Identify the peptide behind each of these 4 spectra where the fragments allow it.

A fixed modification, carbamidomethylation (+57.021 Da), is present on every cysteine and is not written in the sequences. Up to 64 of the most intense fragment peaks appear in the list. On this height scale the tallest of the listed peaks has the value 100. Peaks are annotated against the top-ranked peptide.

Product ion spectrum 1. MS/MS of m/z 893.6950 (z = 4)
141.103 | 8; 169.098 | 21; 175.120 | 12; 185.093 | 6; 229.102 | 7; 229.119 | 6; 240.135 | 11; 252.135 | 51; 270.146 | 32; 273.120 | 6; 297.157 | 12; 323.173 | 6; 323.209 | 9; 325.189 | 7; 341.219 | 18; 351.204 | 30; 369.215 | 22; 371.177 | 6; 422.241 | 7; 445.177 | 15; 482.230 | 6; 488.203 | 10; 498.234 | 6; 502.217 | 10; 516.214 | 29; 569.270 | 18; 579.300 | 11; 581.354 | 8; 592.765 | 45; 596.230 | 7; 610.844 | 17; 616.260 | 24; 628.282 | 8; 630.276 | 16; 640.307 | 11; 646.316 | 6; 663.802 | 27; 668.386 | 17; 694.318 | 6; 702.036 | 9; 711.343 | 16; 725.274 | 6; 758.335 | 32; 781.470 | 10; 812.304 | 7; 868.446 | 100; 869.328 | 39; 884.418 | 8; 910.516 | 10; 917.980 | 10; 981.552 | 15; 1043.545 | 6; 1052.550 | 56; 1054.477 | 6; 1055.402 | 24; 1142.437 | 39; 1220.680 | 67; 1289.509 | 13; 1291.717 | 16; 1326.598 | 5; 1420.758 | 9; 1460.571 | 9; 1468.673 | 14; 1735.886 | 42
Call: not identified

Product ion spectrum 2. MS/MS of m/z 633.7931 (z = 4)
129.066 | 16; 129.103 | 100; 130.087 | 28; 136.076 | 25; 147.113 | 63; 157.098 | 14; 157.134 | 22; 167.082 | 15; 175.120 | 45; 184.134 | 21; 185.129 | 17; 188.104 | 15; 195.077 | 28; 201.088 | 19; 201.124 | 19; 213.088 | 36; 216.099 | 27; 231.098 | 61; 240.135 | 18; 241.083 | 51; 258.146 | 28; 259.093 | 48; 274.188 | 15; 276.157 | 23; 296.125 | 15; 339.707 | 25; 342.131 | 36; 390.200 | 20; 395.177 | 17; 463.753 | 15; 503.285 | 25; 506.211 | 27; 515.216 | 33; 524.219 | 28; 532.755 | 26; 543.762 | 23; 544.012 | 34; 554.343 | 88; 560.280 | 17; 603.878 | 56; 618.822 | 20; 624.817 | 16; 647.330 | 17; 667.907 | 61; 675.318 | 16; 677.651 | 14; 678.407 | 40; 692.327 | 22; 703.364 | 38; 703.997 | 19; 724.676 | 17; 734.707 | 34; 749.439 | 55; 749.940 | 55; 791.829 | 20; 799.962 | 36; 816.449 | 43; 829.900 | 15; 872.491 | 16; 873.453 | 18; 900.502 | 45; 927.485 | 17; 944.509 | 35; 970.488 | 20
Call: no peptide assigned

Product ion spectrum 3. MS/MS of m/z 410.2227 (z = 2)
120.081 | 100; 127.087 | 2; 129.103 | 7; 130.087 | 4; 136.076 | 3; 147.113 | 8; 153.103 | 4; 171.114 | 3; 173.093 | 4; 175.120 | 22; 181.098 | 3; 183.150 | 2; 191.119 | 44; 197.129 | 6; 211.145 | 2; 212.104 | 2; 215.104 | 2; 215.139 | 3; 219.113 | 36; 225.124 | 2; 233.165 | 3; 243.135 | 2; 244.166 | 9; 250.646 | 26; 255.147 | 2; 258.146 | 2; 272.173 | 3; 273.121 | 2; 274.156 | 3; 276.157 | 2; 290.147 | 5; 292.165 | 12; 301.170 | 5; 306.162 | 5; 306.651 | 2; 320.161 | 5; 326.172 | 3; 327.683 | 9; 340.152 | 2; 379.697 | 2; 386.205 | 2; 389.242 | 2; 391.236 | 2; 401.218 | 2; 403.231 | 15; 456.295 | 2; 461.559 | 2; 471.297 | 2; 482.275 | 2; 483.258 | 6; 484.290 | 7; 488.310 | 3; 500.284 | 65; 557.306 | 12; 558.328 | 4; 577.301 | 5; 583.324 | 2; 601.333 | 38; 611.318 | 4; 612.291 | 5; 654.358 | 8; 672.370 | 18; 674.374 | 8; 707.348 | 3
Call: not identified

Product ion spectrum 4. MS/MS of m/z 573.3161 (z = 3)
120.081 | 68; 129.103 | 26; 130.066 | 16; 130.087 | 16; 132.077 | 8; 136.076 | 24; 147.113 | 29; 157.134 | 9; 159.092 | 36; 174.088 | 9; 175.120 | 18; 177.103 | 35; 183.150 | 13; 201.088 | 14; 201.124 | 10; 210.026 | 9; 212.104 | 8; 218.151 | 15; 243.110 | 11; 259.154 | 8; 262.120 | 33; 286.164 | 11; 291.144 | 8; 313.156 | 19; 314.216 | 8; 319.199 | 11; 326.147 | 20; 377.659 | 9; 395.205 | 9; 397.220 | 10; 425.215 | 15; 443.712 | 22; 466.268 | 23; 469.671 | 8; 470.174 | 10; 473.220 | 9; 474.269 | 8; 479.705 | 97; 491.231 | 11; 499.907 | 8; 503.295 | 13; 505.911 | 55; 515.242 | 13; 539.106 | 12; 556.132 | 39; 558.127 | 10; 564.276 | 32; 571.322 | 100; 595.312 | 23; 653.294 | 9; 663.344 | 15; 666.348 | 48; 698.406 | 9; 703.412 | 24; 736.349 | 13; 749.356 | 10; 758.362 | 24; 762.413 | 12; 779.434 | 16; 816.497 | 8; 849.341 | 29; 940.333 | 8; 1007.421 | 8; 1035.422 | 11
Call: unknown

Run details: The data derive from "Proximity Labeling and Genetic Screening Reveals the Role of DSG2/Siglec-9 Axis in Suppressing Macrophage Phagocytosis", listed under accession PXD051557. Species of origin: Homo sapiens. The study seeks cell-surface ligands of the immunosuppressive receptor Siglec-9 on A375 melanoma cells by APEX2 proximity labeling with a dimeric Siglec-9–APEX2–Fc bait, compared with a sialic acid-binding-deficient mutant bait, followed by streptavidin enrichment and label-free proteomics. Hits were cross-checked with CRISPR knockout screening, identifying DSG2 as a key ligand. Sample conditions: strain: A375 melanoma cell line; material: cells; extract: streptavidin enrichment of biotinylated proteins. Digest: trypsin. Spectra from Q Exactive, fragmentation method HCD.